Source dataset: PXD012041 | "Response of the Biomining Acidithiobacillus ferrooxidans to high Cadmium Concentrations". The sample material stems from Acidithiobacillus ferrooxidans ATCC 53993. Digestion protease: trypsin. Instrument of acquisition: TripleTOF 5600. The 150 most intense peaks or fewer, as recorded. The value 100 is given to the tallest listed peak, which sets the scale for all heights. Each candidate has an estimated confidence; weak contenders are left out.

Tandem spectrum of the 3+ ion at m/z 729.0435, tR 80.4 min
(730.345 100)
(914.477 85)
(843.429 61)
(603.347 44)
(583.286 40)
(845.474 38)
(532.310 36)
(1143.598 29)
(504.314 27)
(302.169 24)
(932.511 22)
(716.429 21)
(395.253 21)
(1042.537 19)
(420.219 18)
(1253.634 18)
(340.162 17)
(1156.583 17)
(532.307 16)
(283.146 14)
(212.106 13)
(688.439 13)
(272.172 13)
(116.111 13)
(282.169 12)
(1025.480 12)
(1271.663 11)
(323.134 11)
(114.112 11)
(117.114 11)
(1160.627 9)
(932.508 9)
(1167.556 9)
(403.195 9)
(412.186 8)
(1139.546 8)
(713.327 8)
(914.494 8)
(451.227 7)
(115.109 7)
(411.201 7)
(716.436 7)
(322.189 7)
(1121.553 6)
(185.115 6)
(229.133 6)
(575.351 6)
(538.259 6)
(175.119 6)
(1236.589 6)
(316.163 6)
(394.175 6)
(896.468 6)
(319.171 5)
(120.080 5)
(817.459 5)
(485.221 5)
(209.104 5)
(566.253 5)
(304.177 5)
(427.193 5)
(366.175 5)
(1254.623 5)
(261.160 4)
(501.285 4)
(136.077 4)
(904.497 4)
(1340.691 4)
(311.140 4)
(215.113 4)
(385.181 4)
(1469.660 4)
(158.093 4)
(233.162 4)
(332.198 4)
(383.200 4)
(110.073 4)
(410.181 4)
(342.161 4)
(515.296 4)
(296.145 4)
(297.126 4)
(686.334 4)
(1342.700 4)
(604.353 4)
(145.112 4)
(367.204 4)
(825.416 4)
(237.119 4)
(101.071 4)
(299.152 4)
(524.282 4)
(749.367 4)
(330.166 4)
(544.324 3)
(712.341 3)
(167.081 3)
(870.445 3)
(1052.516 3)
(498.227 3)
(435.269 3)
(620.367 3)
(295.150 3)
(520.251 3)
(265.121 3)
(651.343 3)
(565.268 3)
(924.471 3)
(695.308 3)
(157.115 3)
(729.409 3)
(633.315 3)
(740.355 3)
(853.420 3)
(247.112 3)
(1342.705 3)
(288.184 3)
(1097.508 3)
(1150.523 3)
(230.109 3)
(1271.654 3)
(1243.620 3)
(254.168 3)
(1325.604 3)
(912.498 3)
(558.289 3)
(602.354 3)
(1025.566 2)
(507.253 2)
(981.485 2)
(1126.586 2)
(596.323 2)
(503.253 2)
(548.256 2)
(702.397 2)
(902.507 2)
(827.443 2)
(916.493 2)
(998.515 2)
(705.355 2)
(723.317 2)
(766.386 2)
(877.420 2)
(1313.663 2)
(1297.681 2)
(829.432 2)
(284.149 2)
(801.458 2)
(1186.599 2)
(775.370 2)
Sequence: (+144.10)-HLHALESPNQAIFYTSGR
Match probability: 99%
Modified residues: an iTRAQ 4-plex tag on the N-terminus | Calculated mass: 2184.1198 Da | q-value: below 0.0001 | Neutral mass: 2184.109 Da
Matched peaks: 101.071 immonium Q | 110.073 immonium H | 114.112 tag reporter | 115.109 tag reporter | 116.111 tag reporter | 117.114 tag reporter | 120.080 immonium F | 136.077 immonium Y | 158.093 y1-NH3 | 175.119 y1 | 209.104 int. HA | 215.113 y2-NH3 | 261.160 int. IF | 282.169 b1 | 283.146 int. FY-CO | 284.149 int. FY-CO M+1 | 311.140 int. FY | 319.171 y3 | 322.189 int. LHA | 330.166 int. LES | 332.198 int. AIF | 340.162 int. PNQ | 394.175 int. FYT-H2O | 395.253 b2 | 403.195 y4-NH3 | 411.201 int. PNQA | 412.186 int. FYT | 420.219 y4 | 427.193 int. SPNQ | 435.269 int. LHAL | 451.227 int. HALE | 504.314 a3 | 524.282 int. PNQAI | 532.310 b3 | 565.268 y5-H2O | 566.253 y5-NH3 | 575.351 a4 | 583.286 y5 | 603.347 b4 | 604.353 b4 M+1 | 688.439 a5 | 712.341 y6-H2O | 713.327 y6-NH3 | 716.436 b5 | 825.416 y7-H2O | 843.429 y7 | 845.474 b6 | 896.468 y8-H2O | 914.477 y8 | 914.494 b7-H2O | 932.508 b7 | 1042.537 y9 | 1126.586 b9-NH3 | 1139.546 y10-NH3 | 1143.598 b9 | 1156.583 y10 | 1236.589 y11-NH3 | 1253.634 y11 | 1271.663 b10 | 1342.700 b11